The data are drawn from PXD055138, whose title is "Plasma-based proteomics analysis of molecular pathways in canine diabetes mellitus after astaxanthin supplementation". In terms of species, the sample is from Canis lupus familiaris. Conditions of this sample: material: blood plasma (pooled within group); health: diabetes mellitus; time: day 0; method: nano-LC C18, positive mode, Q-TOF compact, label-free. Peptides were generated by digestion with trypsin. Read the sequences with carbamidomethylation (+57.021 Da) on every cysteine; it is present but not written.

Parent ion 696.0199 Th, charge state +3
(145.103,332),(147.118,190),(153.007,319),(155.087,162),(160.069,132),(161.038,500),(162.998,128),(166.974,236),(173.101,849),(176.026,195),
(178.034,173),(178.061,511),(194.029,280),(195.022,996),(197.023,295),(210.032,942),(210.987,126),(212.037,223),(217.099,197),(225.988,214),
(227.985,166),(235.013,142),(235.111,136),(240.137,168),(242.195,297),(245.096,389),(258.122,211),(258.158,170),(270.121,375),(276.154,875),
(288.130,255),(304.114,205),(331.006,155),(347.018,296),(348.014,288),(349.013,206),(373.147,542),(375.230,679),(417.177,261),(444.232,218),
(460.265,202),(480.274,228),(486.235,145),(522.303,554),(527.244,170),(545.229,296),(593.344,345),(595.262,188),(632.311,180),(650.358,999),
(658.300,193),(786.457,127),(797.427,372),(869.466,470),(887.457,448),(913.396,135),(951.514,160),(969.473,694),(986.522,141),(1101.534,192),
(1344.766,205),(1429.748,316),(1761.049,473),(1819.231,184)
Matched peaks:
650.358: y6
276.154: y2
969.473: y9
375.230: y3
522.303: y4
869.466: b8-H2O
887.457: b8
270.121: b3-H2O
797.427: y7
593.344: y5
145.103: a2
545.229: b5
417.177: b4
288.130: b3
444.232: b8^2+
460.265: int. KTVM
658.300: b6
147.118: y1
258.158: y2-H2O
155.087: b2-H2O
986.522: b9
ID: ATDEQLKTVMGDFGAFVEK (prob. 99%)
Mods: none
Calculated monoisotopic mass: 2085.0089 Da
Precursor error: +13.9 ppm
Intensity explained: 40%
Cleavages seen: 14 of 18
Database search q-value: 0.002
Source protein: Albumin (ALB, P49822)
Protein positions: 563-581
Order taken from the database: A1-D3, K7-T8, G11-D12